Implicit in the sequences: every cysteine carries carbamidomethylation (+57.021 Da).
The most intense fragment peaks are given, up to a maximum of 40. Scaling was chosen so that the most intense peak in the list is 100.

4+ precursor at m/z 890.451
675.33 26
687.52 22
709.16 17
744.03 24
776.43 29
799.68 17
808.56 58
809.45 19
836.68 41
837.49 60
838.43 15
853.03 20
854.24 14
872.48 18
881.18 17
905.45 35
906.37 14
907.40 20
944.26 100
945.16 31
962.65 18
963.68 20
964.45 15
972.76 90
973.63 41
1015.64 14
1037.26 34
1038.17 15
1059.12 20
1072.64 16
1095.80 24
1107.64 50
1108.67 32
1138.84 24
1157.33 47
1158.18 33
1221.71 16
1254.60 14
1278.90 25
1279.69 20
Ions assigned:
687.52,b12²⁺ or b6
709.16,y14²⁺
744.03,b13²⁺
808.56,b14²⁺
944.26,y18²⁺
963.68,y19-H2O²⁺
972.76,y19²⁺
1037.26,y20²⁺
Best match: KLDDQSEDEALELEGPLIM(+15.99)PGSGTDVLYIGPLK
Probability: 0.60
Observed mass: 3557.775 Da

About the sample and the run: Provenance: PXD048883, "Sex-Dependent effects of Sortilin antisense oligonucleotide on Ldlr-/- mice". The sample under study is from Mus musculus. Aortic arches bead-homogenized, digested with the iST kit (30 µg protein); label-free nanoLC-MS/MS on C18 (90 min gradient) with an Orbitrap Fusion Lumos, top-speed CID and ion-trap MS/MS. Sample details: material: aortic arch; genotype: Ldlr knockout; medium: high-fat diet; time: 15 weeks of treatment; treatment: control antisense oligonucleotide (ASO-CT). Cleaved with trypsin. MS instrument: Orbitrap Fusion Lumos | fragmentation: CID. MS2 resolution: low (0.5 m/z tolerance).